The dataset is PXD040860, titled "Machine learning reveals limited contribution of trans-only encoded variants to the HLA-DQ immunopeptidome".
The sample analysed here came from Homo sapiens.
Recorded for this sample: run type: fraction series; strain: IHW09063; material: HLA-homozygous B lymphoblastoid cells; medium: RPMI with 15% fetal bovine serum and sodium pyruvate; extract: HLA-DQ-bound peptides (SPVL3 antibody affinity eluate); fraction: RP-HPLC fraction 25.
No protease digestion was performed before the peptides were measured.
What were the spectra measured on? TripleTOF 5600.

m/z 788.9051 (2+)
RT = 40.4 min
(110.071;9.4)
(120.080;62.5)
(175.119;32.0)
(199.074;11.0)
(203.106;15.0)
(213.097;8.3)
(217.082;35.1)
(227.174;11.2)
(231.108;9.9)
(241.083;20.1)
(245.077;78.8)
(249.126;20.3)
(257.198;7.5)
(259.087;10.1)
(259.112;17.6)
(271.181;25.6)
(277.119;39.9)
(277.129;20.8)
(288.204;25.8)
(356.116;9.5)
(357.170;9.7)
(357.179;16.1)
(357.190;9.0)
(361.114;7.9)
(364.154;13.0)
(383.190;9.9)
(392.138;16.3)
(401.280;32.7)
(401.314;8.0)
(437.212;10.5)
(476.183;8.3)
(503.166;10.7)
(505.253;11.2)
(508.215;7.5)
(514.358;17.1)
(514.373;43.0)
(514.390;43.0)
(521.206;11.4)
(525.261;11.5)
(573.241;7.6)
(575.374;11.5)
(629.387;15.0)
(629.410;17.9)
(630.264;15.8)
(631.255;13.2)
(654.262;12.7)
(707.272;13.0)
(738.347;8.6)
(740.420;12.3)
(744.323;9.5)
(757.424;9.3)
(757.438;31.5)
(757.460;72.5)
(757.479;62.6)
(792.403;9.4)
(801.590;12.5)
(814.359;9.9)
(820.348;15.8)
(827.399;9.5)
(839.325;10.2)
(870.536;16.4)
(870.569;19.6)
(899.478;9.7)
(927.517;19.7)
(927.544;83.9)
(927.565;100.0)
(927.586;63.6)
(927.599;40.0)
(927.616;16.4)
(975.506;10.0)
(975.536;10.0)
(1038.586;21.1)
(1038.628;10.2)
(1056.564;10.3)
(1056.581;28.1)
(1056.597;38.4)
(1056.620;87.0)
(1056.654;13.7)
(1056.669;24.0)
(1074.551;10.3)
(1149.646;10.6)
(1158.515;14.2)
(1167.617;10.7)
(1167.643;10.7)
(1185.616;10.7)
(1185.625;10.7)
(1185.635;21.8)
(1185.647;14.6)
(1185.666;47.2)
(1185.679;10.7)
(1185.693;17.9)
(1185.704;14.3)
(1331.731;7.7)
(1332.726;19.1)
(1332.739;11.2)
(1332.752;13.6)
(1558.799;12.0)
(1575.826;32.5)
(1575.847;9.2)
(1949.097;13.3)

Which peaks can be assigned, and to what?
120.080 [imm(F)] | 175.119 [y1] | 217.082 [a2] | 245.077 [b2] | 271.181 [y2-NH3] | 288.204 [y2] | 357.179 [internal IQD] | 364.154 [a3] | 392.138 [b3] | 401.280 [y3] | 503.166 [b4-H2O] | 514.373 [y4] | 521.206 [b4] | 629.387 [y5] | 707.272 [b6] | 740.420 [y6-NH3] | 757.460 [y6] | 820.348 [b7] | 870.536 [y7] | 927.565 [y8] | 1038.586 [y9-H2O] | 1056.597 [y9] | 1158.515 [b10-H2O] | 1167.643 [y10-H2O] | 1185.647 [y10] | 1332.726 [y11]

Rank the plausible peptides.
DEFEEGIQDIILR
Reliability: 0.99

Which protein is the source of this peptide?
BAG family molecular chaperone regulator 5 (BAG5, Q9UL15), residues 121 to 133.